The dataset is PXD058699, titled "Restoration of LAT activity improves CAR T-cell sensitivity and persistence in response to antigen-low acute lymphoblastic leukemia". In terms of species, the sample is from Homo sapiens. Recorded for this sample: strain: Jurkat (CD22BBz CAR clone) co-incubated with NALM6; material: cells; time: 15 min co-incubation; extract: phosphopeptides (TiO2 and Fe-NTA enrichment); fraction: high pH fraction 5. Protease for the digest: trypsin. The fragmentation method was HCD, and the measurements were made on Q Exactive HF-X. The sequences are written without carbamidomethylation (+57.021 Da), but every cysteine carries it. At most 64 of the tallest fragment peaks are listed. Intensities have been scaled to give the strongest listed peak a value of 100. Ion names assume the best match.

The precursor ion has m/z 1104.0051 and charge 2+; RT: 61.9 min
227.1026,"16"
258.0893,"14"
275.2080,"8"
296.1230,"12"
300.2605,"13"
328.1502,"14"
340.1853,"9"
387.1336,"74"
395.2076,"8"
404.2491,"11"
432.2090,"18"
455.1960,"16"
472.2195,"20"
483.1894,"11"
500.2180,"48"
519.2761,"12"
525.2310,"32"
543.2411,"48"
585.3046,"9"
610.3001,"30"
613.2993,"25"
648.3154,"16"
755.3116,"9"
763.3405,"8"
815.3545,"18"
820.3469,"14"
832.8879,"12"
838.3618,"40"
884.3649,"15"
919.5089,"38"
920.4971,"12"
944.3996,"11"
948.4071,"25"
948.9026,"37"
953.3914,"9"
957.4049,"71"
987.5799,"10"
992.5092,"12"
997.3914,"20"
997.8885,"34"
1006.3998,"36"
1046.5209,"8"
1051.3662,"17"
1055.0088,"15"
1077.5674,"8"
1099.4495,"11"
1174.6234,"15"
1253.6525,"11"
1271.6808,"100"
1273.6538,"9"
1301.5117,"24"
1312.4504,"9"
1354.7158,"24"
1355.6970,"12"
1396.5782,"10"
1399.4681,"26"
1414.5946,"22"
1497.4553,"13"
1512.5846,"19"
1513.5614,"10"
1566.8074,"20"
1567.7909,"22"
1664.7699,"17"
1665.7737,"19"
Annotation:
b3: 328.1502
y3: 395.2076
b5-H2O: 525.2310
b5: 543.2411
y5: 610.3001
b7: 755.3116
y15(2+): 832.8879
b8-H3PO4: 838.3618
y8: 919.5089
precursor-H3PO4(2+): 1055.0088
y10: 1077.5674
y11: 1174.6234
y12: 1271.6808
y13-H3PO4: 1354.7158
y15-H3PO4: 1566.8074
y15: 1664.7699
y15 13C: 1665.7737
Potential peptides:
#1 TPESQPDT[Phospho]PPGTPLVSQDEK[Label:2H(4)] 90%
Modified residues: phosphorylation on T8 and a SILAC label on K20
Formula: C90H140[2H]4N23O39P
Monoisotopic mass: 2205.9980 Da
Precursor mass error: -1.1 ppm
Intensity explained: 34%
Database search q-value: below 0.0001
From protein: Bifunctional polynucleotide phosphatase/kinase (PNKP, Q96T60)
Location: 111-130
Taxon: Homo sapiens
Observed mass: 2205.996 Da
Stretches of unproven order: T1-E3, S4-Q5, P6-D7, G11-T12, P13-V15, S16-Q17, D18-K20